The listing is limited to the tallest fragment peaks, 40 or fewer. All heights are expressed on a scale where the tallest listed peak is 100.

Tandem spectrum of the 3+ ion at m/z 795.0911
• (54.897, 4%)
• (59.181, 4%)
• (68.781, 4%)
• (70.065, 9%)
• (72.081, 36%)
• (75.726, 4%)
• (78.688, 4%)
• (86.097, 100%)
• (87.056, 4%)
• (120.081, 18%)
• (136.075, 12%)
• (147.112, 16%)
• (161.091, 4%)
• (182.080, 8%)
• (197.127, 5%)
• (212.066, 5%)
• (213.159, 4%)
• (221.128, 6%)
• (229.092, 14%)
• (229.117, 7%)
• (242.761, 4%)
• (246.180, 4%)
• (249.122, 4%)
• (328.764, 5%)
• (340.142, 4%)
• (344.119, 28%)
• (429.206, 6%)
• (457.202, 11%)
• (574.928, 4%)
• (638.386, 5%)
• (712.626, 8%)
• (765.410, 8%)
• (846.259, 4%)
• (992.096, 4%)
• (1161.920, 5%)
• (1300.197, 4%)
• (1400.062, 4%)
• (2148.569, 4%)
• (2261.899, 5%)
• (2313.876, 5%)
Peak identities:
mz,ion
147.112,y1 +K
246.180,y2 +V
765.410,y6
229.092,b2 +NN
344.119,b3 +D
457.202,b4 +I
212.066,b2-NH3
87.056,a1
429.206,a4
213.159,int. LV
221.128,int. TF-CO
229.117,int. DI
249.122,int. TF
638.386,int. PITNLV
70.065,P immonium
72.081,V immonium
86.097,L/I immonium
120.081,F immonium
136.075,Y immonium
Matches:
- NNDIPITNLVLTFYYENIVK	90%
Chemical formula: C111H171N25O33 | Error: +1.8 ppm | Share of listed intensity explained: 76% | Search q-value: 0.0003 | Protein: NmrA-like domain-containing protein (CNAG_03974, J9VLM3) | Residues: 145-164 | Species: Cryptococcus neoformans | Neutral mass: 2382.251 Da

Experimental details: Biological source: Cryptococcus neoformans VNI. Cells were broken by bead beating in lysis buffer and the cytoplasmic extract was cleaned on a concentrator gel. Proteins were reduced, alkylated and digested in-gel with trypsin. Label-free nanoLC-MS/MS was run on an EASY-nLC1000 with a Q Exactive HF. Conditions of this sample: strain: clinical isolate 2807 (VNI); material: cytoplasmic protein extract of yeast cells; medium: minimal medium. Enzyme: trypsin. Acquired on Q Exactive HF.